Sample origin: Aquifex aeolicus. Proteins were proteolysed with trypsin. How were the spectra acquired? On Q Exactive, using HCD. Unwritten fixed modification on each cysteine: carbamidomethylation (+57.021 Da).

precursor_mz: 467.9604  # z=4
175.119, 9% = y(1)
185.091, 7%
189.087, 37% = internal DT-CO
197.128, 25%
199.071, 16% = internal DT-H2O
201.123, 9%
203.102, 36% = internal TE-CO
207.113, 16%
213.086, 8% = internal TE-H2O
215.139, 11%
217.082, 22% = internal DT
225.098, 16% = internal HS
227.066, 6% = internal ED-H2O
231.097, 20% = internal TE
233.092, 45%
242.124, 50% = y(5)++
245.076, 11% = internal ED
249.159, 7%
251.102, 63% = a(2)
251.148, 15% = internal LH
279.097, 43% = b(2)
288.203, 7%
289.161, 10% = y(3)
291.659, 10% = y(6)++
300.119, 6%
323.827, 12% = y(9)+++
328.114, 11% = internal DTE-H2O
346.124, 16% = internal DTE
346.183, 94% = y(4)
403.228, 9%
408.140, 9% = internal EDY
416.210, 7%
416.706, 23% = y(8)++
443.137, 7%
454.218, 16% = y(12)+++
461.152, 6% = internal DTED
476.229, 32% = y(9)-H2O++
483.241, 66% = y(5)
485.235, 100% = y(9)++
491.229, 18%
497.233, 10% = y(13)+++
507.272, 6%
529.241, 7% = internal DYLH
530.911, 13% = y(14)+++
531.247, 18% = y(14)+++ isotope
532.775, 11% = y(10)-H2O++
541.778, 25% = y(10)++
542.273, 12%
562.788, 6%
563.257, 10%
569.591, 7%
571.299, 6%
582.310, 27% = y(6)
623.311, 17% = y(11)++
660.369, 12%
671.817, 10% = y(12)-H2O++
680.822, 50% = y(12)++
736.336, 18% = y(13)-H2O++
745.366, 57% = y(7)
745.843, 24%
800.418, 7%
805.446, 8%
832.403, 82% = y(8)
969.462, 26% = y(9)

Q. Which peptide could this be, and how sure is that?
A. YDTEDYLHSYVHGGGR
Reliability: very strong

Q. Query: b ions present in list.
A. b2.